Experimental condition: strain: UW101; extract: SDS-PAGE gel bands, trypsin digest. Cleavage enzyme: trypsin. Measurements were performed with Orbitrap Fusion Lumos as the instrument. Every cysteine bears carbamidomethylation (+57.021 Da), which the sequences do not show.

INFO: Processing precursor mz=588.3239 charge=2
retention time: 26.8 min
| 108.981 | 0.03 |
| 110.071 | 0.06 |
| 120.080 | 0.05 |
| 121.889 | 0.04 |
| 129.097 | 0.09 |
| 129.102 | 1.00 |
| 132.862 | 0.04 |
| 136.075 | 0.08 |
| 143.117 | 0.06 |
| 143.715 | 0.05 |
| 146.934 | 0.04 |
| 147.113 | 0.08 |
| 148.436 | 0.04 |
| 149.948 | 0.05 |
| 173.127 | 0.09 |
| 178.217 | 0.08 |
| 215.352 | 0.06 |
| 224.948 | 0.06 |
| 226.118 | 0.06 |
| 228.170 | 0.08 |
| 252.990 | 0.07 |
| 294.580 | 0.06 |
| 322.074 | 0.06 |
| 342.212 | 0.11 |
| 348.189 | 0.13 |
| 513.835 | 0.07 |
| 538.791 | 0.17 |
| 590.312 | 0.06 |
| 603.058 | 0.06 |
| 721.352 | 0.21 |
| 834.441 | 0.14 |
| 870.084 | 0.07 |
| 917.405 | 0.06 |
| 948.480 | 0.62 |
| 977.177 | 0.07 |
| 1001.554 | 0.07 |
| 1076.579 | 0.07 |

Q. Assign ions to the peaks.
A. y_1-H2O at 129.102 | y_8 at 948.480 | y_6 at 721.352 | y_9^2+ at 538.791 | y_7 at 834.441 | y_3 at 348.189 | b_3 at 342.212 | y_1 at 147.113 | b_2 at 228.170 | y_9 at 1076.579 | y_5 at 590.312

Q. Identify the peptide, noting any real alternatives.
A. VKNLMELSNK
Conf.: near certain, 99%